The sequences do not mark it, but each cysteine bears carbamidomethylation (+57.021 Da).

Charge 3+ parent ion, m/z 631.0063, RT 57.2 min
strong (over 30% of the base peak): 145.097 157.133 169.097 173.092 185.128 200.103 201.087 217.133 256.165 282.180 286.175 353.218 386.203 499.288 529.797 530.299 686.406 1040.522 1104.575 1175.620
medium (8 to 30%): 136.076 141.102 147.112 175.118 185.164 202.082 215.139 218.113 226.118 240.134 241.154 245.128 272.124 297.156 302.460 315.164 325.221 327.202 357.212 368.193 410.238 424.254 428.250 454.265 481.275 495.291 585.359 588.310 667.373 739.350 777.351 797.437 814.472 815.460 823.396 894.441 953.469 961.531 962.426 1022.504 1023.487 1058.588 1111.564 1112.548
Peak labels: {"218.113": "y2", "739.350": "y7", "953.469": "y9", "1040.522": "y10", "173.092": "b2", "286.175": "b3", "357.212": "b4", "428.250": "b5", "499.288": "b6", "667.373": "b8", "200.103": "y2-H2O", "201.087": "y2-NH3", "272.124": "y3-NH3", "1022.504": "y10-H2O", "1023.487": "y10-NH3", "410.238": "b5-H2O", "481.275": "b6-H2O", "145.097": "a2", "240.134": "int(AAP)", "256.165": "int(AIA)", "282.180": "int(PAL)", "327.202": "int(AIAA)", "353.218": "int(APAL)"}
Peptide call: TAIAAAPALASTIHQGQAQA (confidence 0.99)
Mods: none; Molecular formula: C81H135N25O27; Intensity explained: 43%; Backbone bonds with an ion: 10 of 19; Taxon: Nasonia vitripennis; Order taken from the database: T1-A2, P7-A8, L9-A10, T12-I13, H14-A18, Q19-A20

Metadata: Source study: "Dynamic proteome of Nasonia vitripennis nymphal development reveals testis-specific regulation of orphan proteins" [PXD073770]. Taxon: Nasonia vitripennis. enzyme=trypsin. MS used: Q Exactive HF.